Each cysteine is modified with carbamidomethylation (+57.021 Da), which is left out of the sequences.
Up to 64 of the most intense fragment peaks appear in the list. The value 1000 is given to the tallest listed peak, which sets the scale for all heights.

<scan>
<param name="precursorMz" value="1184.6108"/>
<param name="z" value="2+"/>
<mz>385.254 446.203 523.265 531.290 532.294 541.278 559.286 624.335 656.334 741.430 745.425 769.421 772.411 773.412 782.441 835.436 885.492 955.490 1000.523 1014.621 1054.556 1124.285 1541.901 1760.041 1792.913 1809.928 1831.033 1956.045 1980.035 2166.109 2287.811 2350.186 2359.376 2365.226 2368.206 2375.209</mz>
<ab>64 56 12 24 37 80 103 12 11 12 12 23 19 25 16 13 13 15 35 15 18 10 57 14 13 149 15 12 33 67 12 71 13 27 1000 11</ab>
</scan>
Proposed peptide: TTWGLPIDAVQWDICNLPLR - high, 99%
Molecular formula: C108H166N28O30S
Calculated mass: 2367.2045 Da
Precursor error: +1.1 ppm
Backbone bonds with an ion: 12 of 19
Measured neutral mass: 2367.207 Da
Order not fixed by the main ion series: D8-A9, Q11-W12, C15-L17, P18-R20
Fragment matches:
mz,ion
2368.21,prec
1809.93,y15
559.29,b5
541.28,b5-H2O
2166.11,y18
385.25,y3
446.20,b4
1000.52,y8
1980.04,y17
531.29,a5
769.42,b7
772.41,y6
1054.56,b10
955.49,b9
1792.91,y15-NH3
885.49,y7
624.34,int. PIDAVQ
741.43,a7
656.33,b6

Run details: Organism(s): Mus musculus. Sample conditions: treatment: proximity-dependent biotinylation of Lima1 interactors; extract: anti-biotin antibody enrichment of biotinylated peptides. The protein sample was treated with trypsin for digestion. Data acquired on timsTOF Pro. Fragments with a clear isotope pattern were recalculated as singly charged ions.